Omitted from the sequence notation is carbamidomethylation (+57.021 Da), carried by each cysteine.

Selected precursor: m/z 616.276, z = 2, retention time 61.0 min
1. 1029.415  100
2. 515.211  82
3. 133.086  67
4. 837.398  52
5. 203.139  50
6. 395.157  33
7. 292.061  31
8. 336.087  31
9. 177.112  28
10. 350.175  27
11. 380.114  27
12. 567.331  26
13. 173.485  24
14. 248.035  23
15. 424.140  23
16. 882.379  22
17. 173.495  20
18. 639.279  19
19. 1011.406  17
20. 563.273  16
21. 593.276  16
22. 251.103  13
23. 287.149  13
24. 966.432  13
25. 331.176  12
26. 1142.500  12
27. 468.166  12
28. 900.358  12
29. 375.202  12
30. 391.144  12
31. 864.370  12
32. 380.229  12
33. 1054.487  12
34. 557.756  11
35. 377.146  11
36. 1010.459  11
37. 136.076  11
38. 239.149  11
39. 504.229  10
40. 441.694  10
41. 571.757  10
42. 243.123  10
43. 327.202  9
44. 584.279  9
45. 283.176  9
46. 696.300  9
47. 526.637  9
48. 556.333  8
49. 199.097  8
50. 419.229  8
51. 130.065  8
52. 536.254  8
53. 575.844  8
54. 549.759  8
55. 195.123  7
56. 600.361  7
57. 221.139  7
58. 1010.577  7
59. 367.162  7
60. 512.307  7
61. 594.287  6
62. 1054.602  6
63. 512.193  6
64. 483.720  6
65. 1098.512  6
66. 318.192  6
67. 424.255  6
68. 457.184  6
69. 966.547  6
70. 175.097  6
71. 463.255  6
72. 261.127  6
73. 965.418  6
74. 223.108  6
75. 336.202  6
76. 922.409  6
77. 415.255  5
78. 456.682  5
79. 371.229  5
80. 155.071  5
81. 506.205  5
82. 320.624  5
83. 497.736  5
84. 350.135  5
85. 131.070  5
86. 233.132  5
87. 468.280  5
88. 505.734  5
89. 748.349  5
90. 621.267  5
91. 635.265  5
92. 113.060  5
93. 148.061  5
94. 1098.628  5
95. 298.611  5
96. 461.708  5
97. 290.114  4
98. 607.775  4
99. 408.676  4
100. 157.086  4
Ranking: {"YSGSPFGWM(ox)IA": "99%"}
Monoisotopic mass: 1230.5379 Da | Intensity explained: 36% | Cleavages seen: 7 of 10 | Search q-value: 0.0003 | Measured neutral mass: 1230.537 Da | Peptide ends: one end was not made by the enzyme
Peaks accounted for:
Y immonium: 136.076
y2: 203.139
a2: 223.108
b2: 251.103
b3-H2O: 290.114
y3: 350.175
a4: 367.162
b4-H2O: 377.146
GWM(ox) internal: 391.144
b4: 395.157
GWM(ox)I internal: 504.229
y4: 536.254
parent-CH4SO^2+: 584.279
y5: 593.276
b6-H2O: 621.267
PFGWM(ox) internal: 635.265
b6: 639.279
b7: 696.300
PFGWM(ox)I internal: 748.349
y7: 837.398
b8-H2O: 864.370
b8: 882.379
b9-CH4SO: 965.418
b9-H2O: 1011.406
b9: 1029.415
b10: 1142.500

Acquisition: Protease for the digest: trypsin. Run on Orbitrap Fusion, fragmented with HCD.